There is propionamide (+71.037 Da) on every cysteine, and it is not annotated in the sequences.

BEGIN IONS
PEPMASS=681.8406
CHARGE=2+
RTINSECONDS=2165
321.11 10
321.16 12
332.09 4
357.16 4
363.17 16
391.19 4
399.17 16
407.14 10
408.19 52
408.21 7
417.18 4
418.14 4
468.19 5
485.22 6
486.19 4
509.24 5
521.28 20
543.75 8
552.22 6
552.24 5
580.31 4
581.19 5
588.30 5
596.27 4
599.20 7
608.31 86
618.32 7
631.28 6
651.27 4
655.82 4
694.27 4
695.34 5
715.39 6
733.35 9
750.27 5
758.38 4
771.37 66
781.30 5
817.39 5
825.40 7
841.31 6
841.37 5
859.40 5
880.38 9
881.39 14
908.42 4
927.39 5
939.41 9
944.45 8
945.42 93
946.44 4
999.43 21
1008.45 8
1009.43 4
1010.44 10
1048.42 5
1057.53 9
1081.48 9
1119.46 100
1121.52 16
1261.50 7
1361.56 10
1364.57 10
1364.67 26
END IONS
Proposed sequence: LQLQM[Oxidation]DNLESR [0.90]
Modifications: oxidation on M5
Chemical formula: C55H95N17O21S
Monoisotopic mass: 1361.6609 Da
Share of listed intensity explained: 8%
Backbone bonds with an ion: 6 of 10
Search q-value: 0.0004
Stretches of unproven order: L1-Q2, L3-Q4, E9-R11
Peak annotations:
1121.52 → y9
733.35 → y6
1057.53 → y9-CH4SO
880.38 → y7
944.45 → y8-CH4SO
618.32 → y5
859.40 → b7
391.19 → y3

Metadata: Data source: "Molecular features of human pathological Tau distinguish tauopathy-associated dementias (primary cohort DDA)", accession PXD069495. The origin of the sample is Homo sapiens. Sample details: material: cerebral cortex; clinical group: Alzheimer disease; extract: sarkosyl-insoluble fraction. The protein sample was treated with trypsin for digestion. MS instrument: timsTOF Pro.